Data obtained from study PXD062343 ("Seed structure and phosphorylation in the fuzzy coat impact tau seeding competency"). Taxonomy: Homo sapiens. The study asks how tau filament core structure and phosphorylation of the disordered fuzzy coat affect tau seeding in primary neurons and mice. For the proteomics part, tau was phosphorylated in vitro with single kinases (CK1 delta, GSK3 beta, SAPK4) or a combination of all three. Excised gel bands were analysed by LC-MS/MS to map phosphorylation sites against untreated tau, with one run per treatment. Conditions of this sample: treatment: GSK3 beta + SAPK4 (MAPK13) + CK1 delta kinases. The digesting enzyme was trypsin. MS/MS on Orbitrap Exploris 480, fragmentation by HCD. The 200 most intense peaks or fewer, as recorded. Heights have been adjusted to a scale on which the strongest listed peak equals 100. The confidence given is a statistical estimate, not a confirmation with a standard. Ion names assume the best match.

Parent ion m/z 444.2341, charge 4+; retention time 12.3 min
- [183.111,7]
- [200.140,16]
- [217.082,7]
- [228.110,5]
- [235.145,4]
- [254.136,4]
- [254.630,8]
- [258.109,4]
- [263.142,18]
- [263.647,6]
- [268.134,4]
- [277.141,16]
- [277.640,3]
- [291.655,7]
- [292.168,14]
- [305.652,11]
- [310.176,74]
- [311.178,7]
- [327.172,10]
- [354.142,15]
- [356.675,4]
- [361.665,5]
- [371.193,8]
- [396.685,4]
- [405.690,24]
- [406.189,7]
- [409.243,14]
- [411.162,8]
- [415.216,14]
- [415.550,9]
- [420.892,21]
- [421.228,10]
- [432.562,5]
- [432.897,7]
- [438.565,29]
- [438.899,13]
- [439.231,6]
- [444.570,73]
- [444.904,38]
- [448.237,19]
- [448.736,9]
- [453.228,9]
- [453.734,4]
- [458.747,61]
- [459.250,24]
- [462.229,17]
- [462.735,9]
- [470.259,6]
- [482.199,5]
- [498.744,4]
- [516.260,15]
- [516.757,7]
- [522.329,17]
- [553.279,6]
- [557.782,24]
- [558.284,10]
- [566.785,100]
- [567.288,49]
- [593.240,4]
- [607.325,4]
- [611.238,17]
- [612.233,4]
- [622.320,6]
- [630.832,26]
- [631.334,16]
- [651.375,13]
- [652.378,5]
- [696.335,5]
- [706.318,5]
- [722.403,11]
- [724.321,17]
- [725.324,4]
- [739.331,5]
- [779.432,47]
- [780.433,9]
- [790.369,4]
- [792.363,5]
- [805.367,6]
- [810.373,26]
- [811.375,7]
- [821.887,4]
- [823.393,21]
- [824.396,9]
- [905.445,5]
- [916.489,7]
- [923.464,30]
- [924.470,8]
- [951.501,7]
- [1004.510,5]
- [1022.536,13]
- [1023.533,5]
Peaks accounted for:
200.140,int AK
217.082,int TD
258.109,int GAE
292.168,y2-H2O
310.176,y2
311.178,y2 iso1
354.142,int TDH
371.193,int GAEI
409.243,y3
411.162,int TDHG
420.892,y11^3
421.228,y11^3 iso1
458.747,y8^2
459.250,y8^2 iso1
516.260,y9^2
516.757,y9^2 iso1
522.329,y4
553.279,b11-H2O^2
557.782,y10-H2O^2
558.284,y10-H2O^2 iso1
566.785,y10^2
567.288,y10^2 iso1
622.320,y11-NH3^2
630.832,y11^2
631.334,y11^2 iso1
651.375,y5
652.378,y5 iso1
722.403,y6
779.432,y7
780.433,y7 iso1
916.489,y8
Matches:
#1 ENAKAKTDHGAEIVYK, 99%
Mass error: +0.9 ppm; Share of listed intensity explained: 50%; Bond coverage: 10 of 15; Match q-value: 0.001; Protein: Microtubule-associated protein tau (MAPT, P10636); Neutral mass: 1772.907 Da